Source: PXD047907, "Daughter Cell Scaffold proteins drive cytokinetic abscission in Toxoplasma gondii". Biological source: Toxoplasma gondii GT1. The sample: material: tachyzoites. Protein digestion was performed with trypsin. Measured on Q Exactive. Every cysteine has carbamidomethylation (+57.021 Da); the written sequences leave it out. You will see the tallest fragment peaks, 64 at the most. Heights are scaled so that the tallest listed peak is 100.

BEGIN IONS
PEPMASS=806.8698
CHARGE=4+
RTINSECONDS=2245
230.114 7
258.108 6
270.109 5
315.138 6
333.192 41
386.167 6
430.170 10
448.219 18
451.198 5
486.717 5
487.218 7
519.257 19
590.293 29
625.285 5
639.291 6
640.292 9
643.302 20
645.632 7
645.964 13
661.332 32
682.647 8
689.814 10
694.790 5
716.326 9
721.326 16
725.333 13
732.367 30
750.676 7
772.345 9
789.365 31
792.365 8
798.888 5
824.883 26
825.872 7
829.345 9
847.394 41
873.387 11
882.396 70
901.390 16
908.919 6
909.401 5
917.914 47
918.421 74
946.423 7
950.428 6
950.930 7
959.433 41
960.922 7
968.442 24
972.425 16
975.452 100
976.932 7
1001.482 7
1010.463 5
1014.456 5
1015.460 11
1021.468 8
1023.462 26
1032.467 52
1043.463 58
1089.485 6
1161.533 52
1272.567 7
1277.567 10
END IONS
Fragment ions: 333.192 -> y2+ +WK | 448.219 -> y3+ +D | 519.257 -> y4+ +A | 590.293 -> y5+ +A | 661.332 -> y6+ +A | 732.367 -> y7+ +A | 847.394 -> y8+ +D | 975.452 -> y10+ +GA | 1161.533 -> y11+ +W | 643.302 -> b5+ | 772.345 -> b6+ +E | 901.390 -> b7+ +E | 451.198 -> b7++ | 972.425 -> b8+ +A | 486.717 -> b8++ | 1043.463 -> b9+ +A | 1277.567 -> b11+ +PH | 639.291 -> b11++ | 689.814 -> b12++ +T | 725.333 -> b13++ +A | 789.365 -> b14++ +Q | 824.883 -> b15++ +A | 882.396 -> b16++ +D | 917.914 -> b17++ +A | 968.442 -> b18++ +T | 645.964 -> b18+++ | 1032.467 -> b19++ +Q | 750.676 -> b20+++ +W | 1272.567 -> y12-NH3+ | 716.326 -> b13-H2O++ | 873.387 -> b16-H2O++ | 909.401 -> b17-NH3++ | 959.433 -> b18-H2O++ | 1023.462 -> b19-H2O++ | 230.114 -> int. TQ | 258.108 -> int. ADA | 386.167 -> int. AQAD | 430.170 -> int. WGAD | 918.421 -> b17++ isotope
Sequences that fit:
1) ERLEDEEAAPHTAQADATQWGADAAAADWK: 99%
Theoretical neutral mass: 3223.4443 Da
Mass error: +1.8 ppm
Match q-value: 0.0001
Observed mass: 3223.450 Da
Order not shown by the fragments: E1-D5, P10-H11, G21-A22, W29-K30